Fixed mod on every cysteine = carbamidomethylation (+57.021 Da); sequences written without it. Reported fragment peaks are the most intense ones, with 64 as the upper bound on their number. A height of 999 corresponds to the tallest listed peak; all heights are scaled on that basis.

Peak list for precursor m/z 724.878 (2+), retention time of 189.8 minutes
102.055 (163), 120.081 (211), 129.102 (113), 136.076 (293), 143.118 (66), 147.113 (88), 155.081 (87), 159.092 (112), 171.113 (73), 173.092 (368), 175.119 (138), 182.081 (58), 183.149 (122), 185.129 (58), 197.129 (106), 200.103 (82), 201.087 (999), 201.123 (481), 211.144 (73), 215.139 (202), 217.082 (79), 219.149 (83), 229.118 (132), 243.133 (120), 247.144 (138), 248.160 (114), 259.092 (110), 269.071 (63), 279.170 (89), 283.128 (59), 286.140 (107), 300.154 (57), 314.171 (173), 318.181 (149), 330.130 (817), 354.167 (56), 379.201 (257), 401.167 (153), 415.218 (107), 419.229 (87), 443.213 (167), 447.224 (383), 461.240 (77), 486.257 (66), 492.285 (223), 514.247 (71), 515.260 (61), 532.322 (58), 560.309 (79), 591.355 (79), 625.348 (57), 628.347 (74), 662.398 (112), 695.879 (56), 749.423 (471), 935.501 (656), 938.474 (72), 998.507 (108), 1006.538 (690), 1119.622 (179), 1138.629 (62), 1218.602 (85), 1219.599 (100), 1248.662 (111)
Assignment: AEEIAWSAVIMTK
Confidence: very strong, 99%
Could also be: -
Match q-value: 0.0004
Identified fragments: y1 147.11; y2 248.16; y3 379.20; y4 492.29; y5 591.36; y7 749.42; y8 935.50; y9 1006.54; y10 1119.62; y10++ 560.31; y11 1248.66; b2 201.09; b3 330.13; b4 443.21; b5 514.25; y1-H2O 129.10; a2 173.09; a4 415.22; a5 486.26; AV-CO internal 143.12; AV internal 171.11; IA internal 185.13; EI-CO internal 215.14; EI internal 243.13; EE internal 259.09; EIA internal 314.17; imm E 102.06; imm W 159.09

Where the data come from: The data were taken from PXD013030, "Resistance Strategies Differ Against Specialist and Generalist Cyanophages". Conditions of this sample: organism: Synechococcus; treatment: cyanophage infection. Enzyme: trypsin. The measurements used Q Exactive as the mass spectrometer and HCD for fragmentation.